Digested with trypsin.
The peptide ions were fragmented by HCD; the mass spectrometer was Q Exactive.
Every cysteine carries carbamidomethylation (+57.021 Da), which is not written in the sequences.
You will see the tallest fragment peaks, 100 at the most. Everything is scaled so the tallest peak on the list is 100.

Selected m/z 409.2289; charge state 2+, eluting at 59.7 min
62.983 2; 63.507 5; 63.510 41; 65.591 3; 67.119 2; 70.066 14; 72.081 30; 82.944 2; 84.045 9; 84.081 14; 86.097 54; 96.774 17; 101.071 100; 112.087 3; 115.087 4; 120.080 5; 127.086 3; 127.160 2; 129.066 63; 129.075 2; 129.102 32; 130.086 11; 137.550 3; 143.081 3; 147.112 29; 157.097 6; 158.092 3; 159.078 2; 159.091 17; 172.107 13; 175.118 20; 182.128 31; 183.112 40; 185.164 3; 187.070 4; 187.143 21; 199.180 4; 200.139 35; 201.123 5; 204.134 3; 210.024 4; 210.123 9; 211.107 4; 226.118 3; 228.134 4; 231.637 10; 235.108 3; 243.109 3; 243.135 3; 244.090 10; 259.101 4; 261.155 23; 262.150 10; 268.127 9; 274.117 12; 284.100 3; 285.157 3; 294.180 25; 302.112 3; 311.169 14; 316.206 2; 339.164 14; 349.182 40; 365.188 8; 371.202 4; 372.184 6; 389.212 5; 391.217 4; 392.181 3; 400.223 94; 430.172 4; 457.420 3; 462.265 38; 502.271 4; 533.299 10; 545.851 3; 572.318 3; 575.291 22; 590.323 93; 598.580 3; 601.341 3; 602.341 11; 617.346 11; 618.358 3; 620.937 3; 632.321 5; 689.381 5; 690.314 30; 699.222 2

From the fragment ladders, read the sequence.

A neutral mass of 816.443 Da follows from the precursor at m/z 409.2289 with charge 2+.

y ions read from the C-terminal end; the starting point is water plus a proton (19.018):
y1 175.118: +156.100 = R
y2 262.150: +87.032 = S
y3 349.182: +87.032 = S
y4 462.265: +113.083 = L/I
y5 533.299: +71.034 = A
y6 590.323: +57.024 = G
Spacing between the final y ion and MH+: 227.13 = possibly A + R, or L/I + N, or Q + V (order not shown)

The b ladder begins at 1.007 (a proton) and is read from the N-terminus:
b2 228.134: +227.127 = possibly A + R, or L/I + N, or Q + V (order not shown)
b3 285.157: +57.023 = G

That gives [227.127 Da]GALSSR; these steps do not settle the rest. L = Leu or Ile.

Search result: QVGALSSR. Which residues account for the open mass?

227.127 = QV (calculated 227.127)
The peptide's calculated mass is 816.445 Da.

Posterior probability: 0.99
Peak identities: immonium V = 72.081; immonium Q-NH3 = 84.045; immonium L/I = 86.097; a1 = 101.071; immonium R-NH3 = 112.087; GA internal = 129.066; VG-CO internal = 129.102; VG internal = 157.097; y1-NH3 = 158.092; y1 = 175.118; LS-H2O internal = 183.112; a2 = 200.139; LS internal = 201.123; b2-H2O = 210.123; b2-NH3 = 211.107; b2 = 228.134; y4^2+ = 231.637; y2 = 262.150; b3-NH3 = 268.127; b3 = 285.157; b4-NH3 = 339.164; y3 = 349.182; p-H2O^2+ = 400.223; y4 = 462.265; y5 = 533.299; y6-H2O = 572.318; y6 = 590.323